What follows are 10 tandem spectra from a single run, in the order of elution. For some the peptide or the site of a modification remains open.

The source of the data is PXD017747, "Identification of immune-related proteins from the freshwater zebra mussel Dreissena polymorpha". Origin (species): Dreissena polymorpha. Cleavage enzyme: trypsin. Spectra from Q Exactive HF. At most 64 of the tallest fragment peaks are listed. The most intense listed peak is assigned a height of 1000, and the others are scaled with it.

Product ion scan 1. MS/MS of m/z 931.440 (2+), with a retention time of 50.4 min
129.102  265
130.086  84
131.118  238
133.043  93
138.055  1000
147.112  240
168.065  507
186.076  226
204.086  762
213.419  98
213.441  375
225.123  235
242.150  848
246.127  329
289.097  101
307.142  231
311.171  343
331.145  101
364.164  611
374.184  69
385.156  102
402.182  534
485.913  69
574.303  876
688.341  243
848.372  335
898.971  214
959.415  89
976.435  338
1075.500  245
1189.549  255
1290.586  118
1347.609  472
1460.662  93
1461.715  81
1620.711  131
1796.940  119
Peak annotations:
  129.102 y1-H2O+
  130.086 y1-NH3+
  133.043 immonium C(cam)
  147.112 y1+
  225.123 b2-NH3+
  242.150 b2+
  289.097 int QC[+57.0215]
  307.142 y2+
  331.145 int C[+57.0215]LG
  364.164 y3+
  374.184 a3+
  385.156 b3-NH3+
  402.182 b3+
  574.303 y5+
  688.341 y6+
  848.372 y7+
  959.415 y8-NH3+
  976.435 y8+
  1075.500 y9+
  1189.549 y10+
  1290.586 y11+
  1347.609 y12+
  1620.711 y14+
Best candidate: IQC[+57.0215]LGTNVQC[+57.0215]NPIGC[+57.0215]K (confidence 0.75)
Measured neutral mass: 1860.865 Da

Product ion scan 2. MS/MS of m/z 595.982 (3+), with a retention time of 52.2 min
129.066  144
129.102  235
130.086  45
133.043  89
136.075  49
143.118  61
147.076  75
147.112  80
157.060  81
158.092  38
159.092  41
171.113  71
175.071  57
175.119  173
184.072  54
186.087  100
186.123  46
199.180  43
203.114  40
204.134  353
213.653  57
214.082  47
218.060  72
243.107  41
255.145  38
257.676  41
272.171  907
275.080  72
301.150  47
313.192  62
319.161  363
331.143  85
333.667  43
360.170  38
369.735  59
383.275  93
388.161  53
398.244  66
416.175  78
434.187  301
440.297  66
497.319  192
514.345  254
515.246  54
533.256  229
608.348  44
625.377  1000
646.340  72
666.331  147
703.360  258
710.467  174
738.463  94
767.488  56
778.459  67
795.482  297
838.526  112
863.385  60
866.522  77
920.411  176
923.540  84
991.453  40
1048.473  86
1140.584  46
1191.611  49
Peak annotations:
  129.066 int GA
  129.102 y1-H2O+
  130.086 y1-NH3+
  133.043 immonium C(cam)
  143.118 int LG-CO
  147.112 y1+
  158.092 int GQ-CO
  171.113 int LG
  186.087 int GQ
  186.123 y2-H2O+
  204.134 y2+
  218.060 int GC[+57.0215]
  243.107 int GGQ
  275.080 int GC[+57.0215]G
  301.150 y3-H2O+
  313.192 b6++
  319.161 y3+
  331.143 int C[+57.0215]GL
  369.735 b7++
  383.275 b3+
  388.161 int GC[+57.0215]GL
  398.244 b8++
  416.175 y4-H2O+
  434.187 y4+
  440.297 b4+
  497.319 b5+
  515.246 y5-H2O+
  533.256 y5+
  608.348 b6-NH3+
  625.377 b6+
  646.340 y6+
  703.360 y7+
  710.467 a7+
  738.463 b7+
  767.488 a8+
  778.459 b8-NH3+
  795.482 b8+
  838.526 a9+
  863.385 y8+
  866.522 b9+
  920.411 y9+
  923.540 b10+
  991.453 y10+
  1048.473 y11+
  1140.584 b12+
Best candidate: RILGGQLGAGC[+57.0215]GLVDN[+0.9840]GK (confidence 0.99)
Formula: C74H128N24O25S
Share of listed intensity explained: 73%
Measured neutral mass: 1784.924 Da

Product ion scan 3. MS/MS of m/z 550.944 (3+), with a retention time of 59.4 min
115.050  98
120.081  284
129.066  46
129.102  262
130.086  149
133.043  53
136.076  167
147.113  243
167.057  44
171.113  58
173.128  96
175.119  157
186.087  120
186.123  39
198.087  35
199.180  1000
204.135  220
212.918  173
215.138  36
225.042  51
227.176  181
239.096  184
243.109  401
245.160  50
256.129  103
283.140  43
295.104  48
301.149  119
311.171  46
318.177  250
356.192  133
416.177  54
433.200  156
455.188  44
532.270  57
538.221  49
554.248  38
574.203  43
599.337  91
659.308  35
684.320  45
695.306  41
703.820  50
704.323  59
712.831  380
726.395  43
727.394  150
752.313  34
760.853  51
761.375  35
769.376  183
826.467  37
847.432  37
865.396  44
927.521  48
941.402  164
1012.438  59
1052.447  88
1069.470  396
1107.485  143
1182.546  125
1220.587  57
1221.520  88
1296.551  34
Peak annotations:
  115.050 int GG
  129.066 int GA
  129.102 y1-H2O+
  130.086 y1-NH3+
  133.043 immonium C(cam)
  147.113 y1+
  171.113 int LG
  186.087 int GQ
  186.123 y2-H2O+
  199.180 a2+
  204.135 y2+
  227.176 b2+
  243.109 int GGQ
  301.149 y3-NH3+
  318.177 y3+
  356.192 int LGGQ
  455.188 y4+
  554.248 y5+
  684.320 y14++
  703.820 y15-H2O++
  704.323 y15-NH3++
  712.831 y15++
  760.853 y16-NH3++
  769.376 y16++
  941.402 y9+
  1012.438 y10+
  1052.447 y11-NH3+
  1069.470 y11+
  1182.546 y12+
Best candidate: ILGGQLGAGC[+57.0215]GLVDNGK with a sodium ion in place of a proton (+21.982 Da); the site is not settled (confidence 0.90)
Measured neutral mass: 1649.810 Da

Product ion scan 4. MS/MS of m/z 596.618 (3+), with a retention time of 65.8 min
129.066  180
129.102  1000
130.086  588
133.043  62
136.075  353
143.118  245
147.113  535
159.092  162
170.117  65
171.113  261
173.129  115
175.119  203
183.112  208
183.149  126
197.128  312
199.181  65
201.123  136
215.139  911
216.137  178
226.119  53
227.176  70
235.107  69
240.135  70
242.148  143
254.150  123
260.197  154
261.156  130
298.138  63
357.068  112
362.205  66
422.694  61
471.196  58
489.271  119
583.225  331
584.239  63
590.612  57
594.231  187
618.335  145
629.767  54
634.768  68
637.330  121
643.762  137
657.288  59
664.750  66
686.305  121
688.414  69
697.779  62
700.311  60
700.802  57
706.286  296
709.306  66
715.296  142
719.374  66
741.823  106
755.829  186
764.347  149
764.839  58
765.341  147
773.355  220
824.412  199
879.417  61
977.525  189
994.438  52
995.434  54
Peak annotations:
  129.102 y1-H2O+
  130.086 y1-NH3+
  147.113 y1+
  215.139 a2+
  260.197 y2+
  422.694 y7++
  590.612 prec-H2O+++
  657.288 y11-NH3++
  706.286 b12-H2O++
  715.296 b12++
  755.829 b13-H2O++
  764.347 y13-H2O++
  764.839 b13++
  773.355 y6+
Best candidate: EISKEDLEANFDVIK, carrying a calcium ion in place of two protons (+37.947 Da) at an undetermined site (confidence 0.40)
Measured neutral mass: 1786.832 Da

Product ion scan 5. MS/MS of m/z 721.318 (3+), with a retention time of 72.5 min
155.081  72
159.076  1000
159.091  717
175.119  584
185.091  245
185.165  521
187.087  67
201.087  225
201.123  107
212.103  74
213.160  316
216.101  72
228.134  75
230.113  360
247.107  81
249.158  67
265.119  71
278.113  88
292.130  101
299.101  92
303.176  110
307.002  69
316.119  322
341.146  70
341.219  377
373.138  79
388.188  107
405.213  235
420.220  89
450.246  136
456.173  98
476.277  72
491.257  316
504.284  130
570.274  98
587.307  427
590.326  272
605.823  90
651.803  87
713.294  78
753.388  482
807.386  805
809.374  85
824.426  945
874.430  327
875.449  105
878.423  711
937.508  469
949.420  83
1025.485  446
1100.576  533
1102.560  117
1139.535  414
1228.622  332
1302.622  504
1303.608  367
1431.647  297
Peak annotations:
  159.076 b2+
  159.091 immonium W
  175.119 y1+
  201.087 int AE
  212.103 b3-H2O+
  230.113 b3+
  278.113 int YN
  292.130 int AGY
  303.176 y2+
  341.146 b4-H2O+
  373.138 int GAED
  450.246 y3+
  456.173 b5-H2O+
  570.274 y9++
  587.307 y4+
  651.803 y10++
  713.294 b7-H2O+
  807.386 y6+
  809.374 y12++
  878.423 y7+
  1025.485 y8+
  1139.535 y9+
  1302.622 y10+
  1431.647 y11+
Best candidate: TGAEDAWEYNFAGYHFQR (confidence 0.75)
Measured neutral mass: 2160.932 Da

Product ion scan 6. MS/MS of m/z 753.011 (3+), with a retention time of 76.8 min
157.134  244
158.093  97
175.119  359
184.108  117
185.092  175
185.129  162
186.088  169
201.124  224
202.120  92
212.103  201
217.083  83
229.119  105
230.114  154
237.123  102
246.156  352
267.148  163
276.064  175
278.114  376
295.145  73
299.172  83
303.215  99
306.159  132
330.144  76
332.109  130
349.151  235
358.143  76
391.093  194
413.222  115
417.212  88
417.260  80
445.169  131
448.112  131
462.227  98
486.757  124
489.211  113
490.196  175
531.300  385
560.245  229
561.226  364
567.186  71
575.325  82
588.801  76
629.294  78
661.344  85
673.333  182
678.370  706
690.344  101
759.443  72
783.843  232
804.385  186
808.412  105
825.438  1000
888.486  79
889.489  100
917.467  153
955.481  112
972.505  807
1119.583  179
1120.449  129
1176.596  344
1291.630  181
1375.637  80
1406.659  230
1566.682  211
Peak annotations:
  157.134 int AI-CO
  158.093 y1-NH3+
  175.119 y1+
  185.129 int AI
  186.088 int NA
  202.120 a2+
  212.103 b2-H2O+
  230.114 b2+
  267.148 int FF-CO
  276.064 int C[+57.0215]D
  278.114 int YN
  295.145 int FF
  299.172 int NAI
  303.215 y2+
  349.151 int YNA
  391.093 int C[+57.0215]DD
  413.222 y6++
  417.260 y3+
  448.112 int C[+57.0215]DDG
  486.757 y7++
  489.211 b4-H2O+
  490.196 b4-NH3+
  531.300 y4+
  560.245 b5-H2O+
  561.226 b5-NH3+
  588.801 y9++
  661.344 y5-NH3+
  673.333 b6-H2O+
  678.370 y5+
  783.843 y12++
  808.412 y6-NH3+
  825.438 y6+
  955.481 y7-NH3+
  972.505 y7+
  1119.583 y8+
  1176.596 y9+
  1291.630 y10+
  1406.659 y11+
  1566.682 y12+
Best candidate: QTYNAIC[+57.0215]DDGFFFFNNKR (confidence 0.99)
Formula: C102H141N27O30S
Share of listed intensity explained: 75%
Measured neutral mass: 2256.011 Da

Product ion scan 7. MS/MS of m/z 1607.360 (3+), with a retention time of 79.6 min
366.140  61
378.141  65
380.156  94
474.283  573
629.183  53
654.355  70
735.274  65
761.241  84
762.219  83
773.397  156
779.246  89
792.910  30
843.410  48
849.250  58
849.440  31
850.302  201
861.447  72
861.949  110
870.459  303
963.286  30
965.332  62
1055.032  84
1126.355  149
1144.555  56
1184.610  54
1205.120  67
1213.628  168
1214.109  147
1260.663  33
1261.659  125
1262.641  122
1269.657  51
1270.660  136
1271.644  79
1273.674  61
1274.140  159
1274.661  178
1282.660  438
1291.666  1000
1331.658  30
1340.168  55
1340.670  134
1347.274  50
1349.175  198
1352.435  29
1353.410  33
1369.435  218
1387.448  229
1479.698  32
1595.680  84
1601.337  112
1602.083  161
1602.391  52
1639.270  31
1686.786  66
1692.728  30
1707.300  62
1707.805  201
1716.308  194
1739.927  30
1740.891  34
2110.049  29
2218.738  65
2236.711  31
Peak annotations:
  474.283 y3+
  654.355 y10++
  735.274 int PFC[+57.0215]QSD
  761.241 b7-H2O+
  762.219 b7-NH3+
  773.397 y6+
  779.246 b7+
  849.250 b8-NH3+
  861.447 y13-H2O++
  861.949 y13-NH3++
  870.459 y13++
  963.286 b9-NH3+
  1126.355 b10-NH3+
  1282.660 y21-H2O++
  1291.666 y21++
  1340.168 y22-H2O++
  1340.670 y22-NH3++
  1349.175 y22++
  1369.435 b12-H2O+
  1387.448 b12+
  1707.300 y28-H2O++
  1707.805 y28-NH3++
  1716.308 y28++
  1739.927 y13+
  2218.738 b19-H2O+
  2236.711 b19+
Best candidate: QGAC[+57.0215]SC[+57.0215]DSNYEDPFC[+57.0215]QSDDPTPYGIVDRFEQLHRPSDLWR isolated at M+2 (confidence 0.60)
Measured neutral mass: 4819.058 Da (M+2 peak)

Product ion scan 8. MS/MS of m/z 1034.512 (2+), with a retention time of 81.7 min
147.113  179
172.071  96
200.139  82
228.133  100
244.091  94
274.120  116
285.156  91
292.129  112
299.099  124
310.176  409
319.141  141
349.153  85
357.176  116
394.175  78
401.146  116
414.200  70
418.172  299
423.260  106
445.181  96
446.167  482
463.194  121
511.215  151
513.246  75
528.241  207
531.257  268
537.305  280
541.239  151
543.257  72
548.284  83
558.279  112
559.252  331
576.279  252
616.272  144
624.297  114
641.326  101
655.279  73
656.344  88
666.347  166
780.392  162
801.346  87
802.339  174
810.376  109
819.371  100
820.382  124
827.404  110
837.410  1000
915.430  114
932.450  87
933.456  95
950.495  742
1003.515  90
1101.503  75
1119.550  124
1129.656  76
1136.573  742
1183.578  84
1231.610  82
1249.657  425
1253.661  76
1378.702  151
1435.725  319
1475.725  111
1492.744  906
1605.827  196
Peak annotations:
  147.113 y1+
  172.071 int GN
  200.139 int NL-CO
  228.133 int NL
  244.091 int NE
  274.120 b3-H2O+
  285.156 int GNL
  292.129 b3+
  310.176 y2+
  319.141 int FGN
  349.153 b4+
  357.176 int ENI
  414.200 int LGNE
  423.260 y3+
  445.181 b5-H2O+
  446.167 b5-NH3+
  463.194 b5+
  537.305 y4+
  548.284 a6+
  559.252 b6-NH3+
  576.279 b6+
  616.272 b7-NH3+
  666.347 y5+
  780.392 y6+
  801.346 b9-H2O+
  802.339 b9-NH3+
  819.371 b9+
  820.382 y7-NH3+
  837.410 y7+
  915.430 b10-NH3+
  932.450 b10+
  933.456 b10+ iso1
  950.495 y8+
  1101.503 b11-NH3+
  1119.550 y9-NH3+
  1136.573 y9+
  1231.610 b12+
  1249.657 y10+
  1378.702 y11+
  1435.725 y12+
  1475.725 y13-NH3+
  1492.744 y13+
  1605.827 y14+
Best candidate: SGFGNLGGELWLGNENIYK (confidence 0.75)
Measured neutral mass: 2067.009 Da

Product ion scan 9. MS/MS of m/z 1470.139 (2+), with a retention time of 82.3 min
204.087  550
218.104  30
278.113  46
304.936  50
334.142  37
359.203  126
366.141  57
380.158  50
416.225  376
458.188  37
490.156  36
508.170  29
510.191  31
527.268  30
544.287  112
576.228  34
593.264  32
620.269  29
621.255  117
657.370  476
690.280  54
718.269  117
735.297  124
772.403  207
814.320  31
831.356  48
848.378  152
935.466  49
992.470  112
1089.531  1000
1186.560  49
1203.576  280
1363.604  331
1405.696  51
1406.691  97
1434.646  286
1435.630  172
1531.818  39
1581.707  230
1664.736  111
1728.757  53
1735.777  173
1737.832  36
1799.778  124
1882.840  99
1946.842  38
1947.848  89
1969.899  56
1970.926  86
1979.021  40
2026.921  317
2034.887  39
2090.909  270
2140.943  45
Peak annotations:
  278.113 int NY
  359.203 y3+
  416.225 y4+
  458.188 b4+
  508.170 int DDNY
  527.268 y5-NH3+
  544.287 y5+
  621.255 b5+
  657.370 y6+
  718.269 b6-NH3+
  735.297 b6+
  772.403 y7+
  831.356 b7-NH3+
  848.378 b7+
  935.466 y8+
  992.470 y9+
  1089.531 y10+
  1186.560 y11-NH3+
  1203.576 y11+
  1363.604 y12+
  1434.646 y13+
  1581.707 y14+
  1728.757 y15+
  1735.777 y16-CH4SO+
  1799.778 y16+
  1946.842 b17+
  1947.848 b17+ iso1
  1969.899 y18-CH4SO+
  2026.921 y19-CH4SO+
  2090.909 y19+
Best candidate: LDDNYNIGSFAM[+15.9949]FAC[+57.0215]NPGYDLQGPSR isolated at M+1 (confidence 0.99)
Formula: C127H184N34O43S2
Share of listed intensity explained: 75%
Measured neutral mass: 2938.263 Da (M+1 peak)

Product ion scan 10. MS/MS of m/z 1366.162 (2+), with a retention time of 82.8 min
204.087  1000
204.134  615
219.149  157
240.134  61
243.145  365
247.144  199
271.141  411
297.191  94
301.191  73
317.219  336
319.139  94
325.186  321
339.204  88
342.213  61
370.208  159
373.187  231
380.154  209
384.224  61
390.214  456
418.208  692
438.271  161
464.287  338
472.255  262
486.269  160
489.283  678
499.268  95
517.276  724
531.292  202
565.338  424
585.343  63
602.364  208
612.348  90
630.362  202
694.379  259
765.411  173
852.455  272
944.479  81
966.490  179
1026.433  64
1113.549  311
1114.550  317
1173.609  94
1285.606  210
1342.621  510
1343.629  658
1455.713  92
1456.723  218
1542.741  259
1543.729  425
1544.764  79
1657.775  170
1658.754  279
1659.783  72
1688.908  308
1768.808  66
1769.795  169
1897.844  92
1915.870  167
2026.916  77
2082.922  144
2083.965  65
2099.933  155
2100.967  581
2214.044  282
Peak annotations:
  204.134 y2+
  219.149 int VF-CO
  243.145 a4+
  247.144 int VF
  271.141 b4+
  317.219 y3+
  390.214 a5+
  418.208 b5+
  464.287 y4+
  489.283 a6+
  499.268 b6-H2O+
  517.276 b6+
  565.338 y5+
  602.364 a7+
  612.348 b7-H2O+
  630.362 b7+
  694.379 y6+
  765.411 y7+
  852.455 y8+
  944.479 b10+
  966.490 y9+
  1113.549 y10+
  1114.550 y10+ iso1
  1285.606 y12+
  1342.621 y13+
  1343.629 y13+ iso1
  1455.713 y14+
  1456.723 y14+ iso1
  1542.741 y15+
  1657.775 y16+
  1768.808 y17-NH3+
  1897.844 y18-NH3+
  2082.922 y20-NH3+
  2099.933 y20+
Best candidate: GGGVFVIGQEQDSLGGDFNSAETFIGK isolated at M+2 (confidence 0.75); or GGGVFVIGQEQ[+0.9840]DSLGGDFNSAETFIGK isolated at M+1 (confidence 0.25)
Measured neutral mass: 2730.309 Da (M+2 peak)